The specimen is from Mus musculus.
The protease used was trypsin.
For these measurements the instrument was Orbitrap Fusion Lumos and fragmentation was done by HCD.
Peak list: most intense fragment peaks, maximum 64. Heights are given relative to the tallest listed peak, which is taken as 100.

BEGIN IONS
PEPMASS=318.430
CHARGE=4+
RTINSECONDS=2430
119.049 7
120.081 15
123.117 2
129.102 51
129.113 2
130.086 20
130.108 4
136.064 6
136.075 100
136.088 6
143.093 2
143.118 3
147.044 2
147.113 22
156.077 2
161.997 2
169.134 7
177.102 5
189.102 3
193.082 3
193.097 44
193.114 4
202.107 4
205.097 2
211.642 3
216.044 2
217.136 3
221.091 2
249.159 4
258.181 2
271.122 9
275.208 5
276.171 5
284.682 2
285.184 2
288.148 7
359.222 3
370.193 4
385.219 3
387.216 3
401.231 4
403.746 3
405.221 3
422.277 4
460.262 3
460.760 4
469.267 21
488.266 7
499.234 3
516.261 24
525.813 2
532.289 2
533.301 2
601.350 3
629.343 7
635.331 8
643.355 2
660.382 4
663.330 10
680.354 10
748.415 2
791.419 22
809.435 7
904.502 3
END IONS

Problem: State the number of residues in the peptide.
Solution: Peptide length = 10 residues.

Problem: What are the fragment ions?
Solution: 147.113 -> y1, 275.208 -> y2, 422.277 -> y3, 211.642 -> y3²⁺, 403.746 -> y6²⁺, 469.267 -> y7²⁺, 525.813 -> y8²⁺, 221.091 -> b2, 129.102 -> y1-H2O, 130.086 -> y1-NH3, 258.181 -> y2-NH3, 533.301 -> y4-H2O, 460.262 -> y7-H2O²⁺, 460.760 -> y7-NH3²⁺, 193.097 -> a2, 276.171 -> int. FK, 288.148 -> int. MR, 385.219 -> int. RVE, 387.216 -> int. MRV, 401.231 -> int. LMR, 516.261 -> int. MRVE, 532.289 -> int. RVEF, 120.081 -> imm F, 129.113 -> imm R, 136.075 -> imm Y

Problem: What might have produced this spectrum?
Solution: GYLMRVEFKK
Confidence: high

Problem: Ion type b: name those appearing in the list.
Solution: b2.

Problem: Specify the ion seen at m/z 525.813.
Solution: m/z 525.813: y8²⁺, the last 8 residues (LMRVEFKK), charge 2+.